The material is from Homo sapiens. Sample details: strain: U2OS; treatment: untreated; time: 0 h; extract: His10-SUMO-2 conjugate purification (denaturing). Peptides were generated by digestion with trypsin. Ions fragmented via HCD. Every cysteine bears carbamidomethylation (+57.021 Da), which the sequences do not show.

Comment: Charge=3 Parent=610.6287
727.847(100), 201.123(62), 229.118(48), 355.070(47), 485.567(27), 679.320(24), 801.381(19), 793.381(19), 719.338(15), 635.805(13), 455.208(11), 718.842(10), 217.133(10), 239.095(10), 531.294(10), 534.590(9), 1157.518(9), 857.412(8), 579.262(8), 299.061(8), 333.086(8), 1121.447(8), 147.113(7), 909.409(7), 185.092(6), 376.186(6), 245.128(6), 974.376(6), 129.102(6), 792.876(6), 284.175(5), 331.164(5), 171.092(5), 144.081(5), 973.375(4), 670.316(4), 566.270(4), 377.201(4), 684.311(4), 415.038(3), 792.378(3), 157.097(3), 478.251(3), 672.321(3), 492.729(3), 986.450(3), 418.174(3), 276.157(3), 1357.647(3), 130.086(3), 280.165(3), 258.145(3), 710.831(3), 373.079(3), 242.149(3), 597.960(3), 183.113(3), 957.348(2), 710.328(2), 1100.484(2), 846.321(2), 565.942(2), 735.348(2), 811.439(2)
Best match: DLFPSLGNEHNQTTEK (firm)
Modified residues: none; Monoisotopic mass: 1828.8592 Da; Mass error: +2.8 ppm; Intensity explained: 67%; Protein match: Zinc finger protein Rlf (RLF, Q13129); Measured neutral mass: 1828.864 Da; Order taken from the database: D1-L2, G7-N8, H10-Q12
Fragment ions:
ion	m/z
y1	147.113
y2	276.157
y3	377.201
y4	478.251
y7	857.412
y8	986.450
y10	1157.518
y10++	579.262
y11++	635.805
y12++	679.320
y13++	727.847
y13+++	485.567
y14++	801.381
y14+++	534.590
b2	229.118
b3	376.186
y1-H2O	129.102
y1-NH3	130.086
y2-H2O	258.145
y12-H2O++	670.316
y13-H2O++	718.842
y13-NH3++	719.338
y14-H2O++	792.378
a2	201.123
int. PS-CO	157.097
int. PS	185.092
int. FP-CO	217.133
int. FP	245.128
y14-H2O++ isotope	792.876